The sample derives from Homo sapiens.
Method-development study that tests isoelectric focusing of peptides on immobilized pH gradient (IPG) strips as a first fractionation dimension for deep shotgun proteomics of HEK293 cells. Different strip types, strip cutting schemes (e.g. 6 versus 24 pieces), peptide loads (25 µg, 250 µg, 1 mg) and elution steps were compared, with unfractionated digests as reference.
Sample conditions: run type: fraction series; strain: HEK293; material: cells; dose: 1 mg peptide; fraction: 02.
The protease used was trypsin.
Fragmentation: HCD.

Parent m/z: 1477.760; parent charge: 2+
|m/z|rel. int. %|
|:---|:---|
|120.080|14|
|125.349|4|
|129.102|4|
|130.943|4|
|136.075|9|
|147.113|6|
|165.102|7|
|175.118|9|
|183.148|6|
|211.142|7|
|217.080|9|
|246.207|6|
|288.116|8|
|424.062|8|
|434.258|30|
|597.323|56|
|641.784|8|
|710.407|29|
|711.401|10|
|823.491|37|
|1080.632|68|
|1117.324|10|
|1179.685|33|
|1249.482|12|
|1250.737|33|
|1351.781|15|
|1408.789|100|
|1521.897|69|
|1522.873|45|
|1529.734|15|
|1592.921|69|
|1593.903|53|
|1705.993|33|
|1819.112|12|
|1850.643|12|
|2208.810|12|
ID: SEAVGM[Oxidation]SNQTDLLALGTAVGSILLYSTVK
Match probability: 0.99
Elemental formula: C128H216N32O45S
Explained peaks:
  129.102 y1-H2O
  136.075 imm Y
  147.113 y1
  217.080 b2
  288.116 b3
  434.258 y4
  597.323 y5
  710.407 y6
  823.491 y7
  1080.632 y10
  1179.685 y11
  1250.737 y12
  1351.781 y13
  1408.789 y14
  1521.897 y15
  1529.734 b15-NH3
  1592.921 y16
  1705.993 y17
  1819.112 y18